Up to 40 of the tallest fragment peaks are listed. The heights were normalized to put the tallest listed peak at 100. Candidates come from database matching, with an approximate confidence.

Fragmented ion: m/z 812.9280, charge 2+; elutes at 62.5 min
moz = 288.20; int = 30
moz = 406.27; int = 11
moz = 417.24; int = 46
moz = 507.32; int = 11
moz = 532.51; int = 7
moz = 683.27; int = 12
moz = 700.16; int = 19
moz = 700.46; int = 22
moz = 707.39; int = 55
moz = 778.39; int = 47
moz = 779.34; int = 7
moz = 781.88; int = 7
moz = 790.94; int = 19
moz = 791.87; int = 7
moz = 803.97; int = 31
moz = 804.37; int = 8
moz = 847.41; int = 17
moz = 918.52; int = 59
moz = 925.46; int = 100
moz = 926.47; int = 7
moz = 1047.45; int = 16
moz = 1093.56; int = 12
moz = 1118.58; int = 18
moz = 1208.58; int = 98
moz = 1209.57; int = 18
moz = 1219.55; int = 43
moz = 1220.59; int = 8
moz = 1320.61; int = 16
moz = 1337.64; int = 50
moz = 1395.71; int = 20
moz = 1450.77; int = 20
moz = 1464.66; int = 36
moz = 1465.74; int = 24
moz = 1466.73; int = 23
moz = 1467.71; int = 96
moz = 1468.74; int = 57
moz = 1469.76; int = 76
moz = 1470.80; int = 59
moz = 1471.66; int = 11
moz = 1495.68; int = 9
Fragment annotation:
925.46: b6
1208.58: b9
918.52: y8
707.39: b4
1337.64: b10
778.39: b5
417.24: y3
1219.55: y11
803.97: precursor-H2O++
288.20: y2
700.46: y6
1450.77: b11
1118.58: y10
1209.57: b9 isotope
847.41: y7
1320.61: b10-NH3
1047.45: y9
1093.56: b8
683.27: y6-NH3
406.27: b1
507.32: b2
1220.59: y11 isotope
926.47: b6 isotope
779.34: b5 isotope
532.51: y4
Proposed peptide: (tmtpro)-TTAEAFPADELR
Match probability: 0.99
Also possible: none
PTMs: a TMTpro tag on the N-terminus | Elemental formula: C65[13C]7H114N16[15N]2O24 | Calculated monoisotopic mass: 1623.8429 Da | Matched intensity: 62% | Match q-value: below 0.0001 | Taxon: Streptomyces formicae | Observed mass: 1623.841 Da

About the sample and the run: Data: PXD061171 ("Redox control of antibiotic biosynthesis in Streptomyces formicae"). The sample was taken from Streptomyces formicae. Experimental condition: material: whole-cell biomass; medium: SFM agar; time: 5 days growth. Proteins were proteolysed with trypsin. Mass spectrometer Orbitrap Eclipse, fragmentation CID. MS2 resolution: low (0.5 m/z tolerance).